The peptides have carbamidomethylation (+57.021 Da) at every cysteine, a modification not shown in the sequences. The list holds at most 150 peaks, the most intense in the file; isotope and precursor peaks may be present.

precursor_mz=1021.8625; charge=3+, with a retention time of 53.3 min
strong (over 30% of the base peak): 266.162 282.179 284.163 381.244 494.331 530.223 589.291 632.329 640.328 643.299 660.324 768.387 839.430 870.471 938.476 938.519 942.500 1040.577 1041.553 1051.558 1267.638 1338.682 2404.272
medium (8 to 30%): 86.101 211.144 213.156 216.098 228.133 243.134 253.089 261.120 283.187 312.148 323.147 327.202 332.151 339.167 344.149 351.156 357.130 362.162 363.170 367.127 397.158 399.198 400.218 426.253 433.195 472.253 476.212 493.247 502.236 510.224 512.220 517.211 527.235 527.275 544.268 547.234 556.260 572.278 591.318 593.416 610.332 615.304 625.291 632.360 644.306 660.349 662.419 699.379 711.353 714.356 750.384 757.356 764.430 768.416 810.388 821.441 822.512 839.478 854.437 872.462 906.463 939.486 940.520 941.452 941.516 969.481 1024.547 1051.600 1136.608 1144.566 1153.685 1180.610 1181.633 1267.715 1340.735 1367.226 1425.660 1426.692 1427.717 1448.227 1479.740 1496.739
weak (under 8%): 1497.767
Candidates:
1) APYTNLPIAVLVNGGSASASEIVAGALQDHK, probability 0.90
Monoisotopic mass: 3062.6037 Da
Precursor mass error: -12.4 ppm
Share of listed intensity explained: 40%
Backbone bonds with an ion: 15 of 30
Measured neutral mass: 3062.566 Da
Explained peaks:
int. GSA	216.098
int. VAG	228.133
y2-18	266.162
int. PIA	282.179
int. LVN	327.202
y3	399.198
int. PYTN	476.212
int. PIAVL	494.331
y4-17	510.224
b5-17	530.223
y5	640.328
b6-17	643.299
b6-17 13C	644.306
b6	660.324
y7-18	750.384
y7	768.387
y8-18	821.441
y8	839.430
b8	870.471
y19^2	906.463
y9	938.519
b9	941.516
b10	1040.577
y10	1051.600
y11	1180.610
y12	1267.638
y13	1338.682
y15-17	1479.740
y15	1496.739
y25	2404.272

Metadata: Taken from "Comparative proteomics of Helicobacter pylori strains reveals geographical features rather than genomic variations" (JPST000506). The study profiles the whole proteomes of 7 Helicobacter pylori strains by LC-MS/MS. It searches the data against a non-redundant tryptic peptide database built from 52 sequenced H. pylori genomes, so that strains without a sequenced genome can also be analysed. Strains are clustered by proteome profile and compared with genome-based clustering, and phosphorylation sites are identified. Sample details: organism: Helicobacter pylori. The protein sample was treated with trypsin for digestion.